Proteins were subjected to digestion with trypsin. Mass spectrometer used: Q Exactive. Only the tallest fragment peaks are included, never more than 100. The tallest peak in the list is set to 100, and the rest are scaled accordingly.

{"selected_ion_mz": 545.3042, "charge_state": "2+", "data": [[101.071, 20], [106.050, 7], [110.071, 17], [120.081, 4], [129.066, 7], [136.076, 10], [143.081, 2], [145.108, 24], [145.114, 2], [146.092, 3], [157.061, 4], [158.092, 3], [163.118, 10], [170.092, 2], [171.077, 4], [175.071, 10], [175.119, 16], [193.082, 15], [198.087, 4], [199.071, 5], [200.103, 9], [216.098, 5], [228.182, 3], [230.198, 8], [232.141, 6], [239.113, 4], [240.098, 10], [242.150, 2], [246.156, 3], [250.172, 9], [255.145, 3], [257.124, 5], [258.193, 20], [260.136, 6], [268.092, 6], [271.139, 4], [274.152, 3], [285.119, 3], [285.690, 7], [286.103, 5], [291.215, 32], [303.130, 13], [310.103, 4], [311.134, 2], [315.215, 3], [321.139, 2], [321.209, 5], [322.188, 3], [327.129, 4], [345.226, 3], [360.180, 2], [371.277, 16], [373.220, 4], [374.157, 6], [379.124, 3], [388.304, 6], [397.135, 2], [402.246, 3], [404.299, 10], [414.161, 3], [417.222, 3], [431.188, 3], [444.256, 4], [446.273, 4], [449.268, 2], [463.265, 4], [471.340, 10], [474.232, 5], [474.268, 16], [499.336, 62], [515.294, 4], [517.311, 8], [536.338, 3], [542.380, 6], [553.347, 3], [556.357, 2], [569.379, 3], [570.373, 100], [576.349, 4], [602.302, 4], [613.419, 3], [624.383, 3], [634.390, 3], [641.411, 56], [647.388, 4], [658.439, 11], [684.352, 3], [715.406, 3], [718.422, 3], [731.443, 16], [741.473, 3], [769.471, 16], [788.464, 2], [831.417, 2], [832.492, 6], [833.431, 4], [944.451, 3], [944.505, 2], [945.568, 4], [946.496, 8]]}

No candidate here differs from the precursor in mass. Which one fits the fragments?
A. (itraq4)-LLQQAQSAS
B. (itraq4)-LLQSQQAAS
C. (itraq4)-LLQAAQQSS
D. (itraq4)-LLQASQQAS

Answer: C

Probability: 99%
Assigned peaks:
ion	m/z
imm Q	101.071
y1	106.050
AA internal	143.081
intact tag	145.108
y2-H2O	175.071
y2	193.082
QS-H2O internal	198.087
QA internal	200.103
QS internal	216.098
a1	230.198
LQ internal	242.150
QQ internal	257.124
b1	258.193
QAA internal	271.139
y3-H2O	303.130
y3	321.139
b2	371.277
y4-H2O	431.188
a3	471.340
b3	499.336
a4	542.380
b4-NH3	553.347
b4	570.373
a5	613.419
b5-NH3	624.383
b5	641.411
a6	741.473
b6	769.471